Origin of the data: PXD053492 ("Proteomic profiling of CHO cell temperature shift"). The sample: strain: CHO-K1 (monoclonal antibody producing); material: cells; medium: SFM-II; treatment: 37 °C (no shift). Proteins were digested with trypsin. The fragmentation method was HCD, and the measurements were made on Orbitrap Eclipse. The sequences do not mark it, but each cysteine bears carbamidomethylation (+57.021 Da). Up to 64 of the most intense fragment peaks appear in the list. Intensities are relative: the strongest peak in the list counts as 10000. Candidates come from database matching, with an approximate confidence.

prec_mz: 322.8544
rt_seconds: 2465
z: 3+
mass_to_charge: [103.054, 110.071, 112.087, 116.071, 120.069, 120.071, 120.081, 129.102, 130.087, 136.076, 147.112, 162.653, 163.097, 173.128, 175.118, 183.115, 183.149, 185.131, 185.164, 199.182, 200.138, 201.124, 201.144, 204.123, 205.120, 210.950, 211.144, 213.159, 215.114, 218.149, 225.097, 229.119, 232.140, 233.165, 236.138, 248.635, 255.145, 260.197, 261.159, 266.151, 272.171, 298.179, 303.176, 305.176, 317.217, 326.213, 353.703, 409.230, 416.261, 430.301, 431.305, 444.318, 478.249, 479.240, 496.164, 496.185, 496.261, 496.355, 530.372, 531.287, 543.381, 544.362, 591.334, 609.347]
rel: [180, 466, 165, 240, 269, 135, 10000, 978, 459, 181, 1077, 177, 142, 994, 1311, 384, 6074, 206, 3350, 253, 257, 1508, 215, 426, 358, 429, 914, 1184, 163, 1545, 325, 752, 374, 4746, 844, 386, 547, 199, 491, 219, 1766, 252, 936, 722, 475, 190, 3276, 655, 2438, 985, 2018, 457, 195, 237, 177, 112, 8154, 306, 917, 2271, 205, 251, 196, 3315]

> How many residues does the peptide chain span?
Length: 8 residues.

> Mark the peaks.
175.118 is y1 +R; 272.171 is y2 +P; 409.230 is y3 +H; 205.120 is y3^2; 496.261 is y4 +S; 248.635 is y4^2; 609.347 is y5 +I; 305.176 is y5^2; 353.703 is y6^2 +P; 236.138 is y6^3; 261.159 is b2 +FL; 255.145 is y2-NH3; 478.249 is y4-H2O; 479.240 is y4-NH3; 591.334 is y5-H2O; 233.165 is a2; 173.128 is int(IS-CO); 183.149 is int(LP-CO); 201.124 is int(IS); 211.144 is int(LP); 225.097 is int(SH); 110.071 is Imm-H; 112.087 is Imm-R-NH3; 120.081 is Imm-F

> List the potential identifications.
{"FLPISHPR": "firm, 99%"}